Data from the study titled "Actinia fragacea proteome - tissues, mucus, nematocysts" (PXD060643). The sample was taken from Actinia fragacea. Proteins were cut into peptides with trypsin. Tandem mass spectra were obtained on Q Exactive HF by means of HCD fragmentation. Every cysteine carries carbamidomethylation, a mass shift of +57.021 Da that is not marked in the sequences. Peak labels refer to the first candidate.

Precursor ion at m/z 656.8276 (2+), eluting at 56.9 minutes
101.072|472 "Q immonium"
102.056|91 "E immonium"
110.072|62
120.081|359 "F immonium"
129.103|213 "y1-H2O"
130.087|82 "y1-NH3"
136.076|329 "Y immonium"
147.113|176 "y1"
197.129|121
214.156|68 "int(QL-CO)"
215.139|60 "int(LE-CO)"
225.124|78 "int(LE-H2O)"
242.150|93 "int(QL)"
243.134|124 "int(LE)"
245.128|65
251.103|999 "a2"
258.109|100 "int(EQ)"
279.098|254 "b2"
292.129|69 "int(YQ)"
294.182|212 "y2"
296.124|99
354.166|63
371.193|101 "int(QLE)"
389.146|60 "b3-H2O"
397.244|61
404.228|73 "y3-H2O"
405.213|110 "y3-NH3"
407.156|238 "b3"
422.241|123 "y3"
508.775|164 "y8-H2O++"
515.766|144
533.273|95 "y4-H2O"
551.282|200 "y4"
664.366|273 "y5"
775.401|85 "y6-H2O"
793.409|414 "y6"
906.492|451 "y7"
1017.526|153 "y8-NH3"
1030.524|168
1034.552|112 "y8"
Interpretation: DYQLEIEQFK [almost certain, 99%]
Modified residues: none | Monoisotopic mass: 1311.6347 Da | Bond coverage: 8 of 9 | Protein: ATP synthase subunit b (LOC116289909, A0A6P8HAR8) | Protein positions: 189-198 | Specificity: one end was not made by the enzyme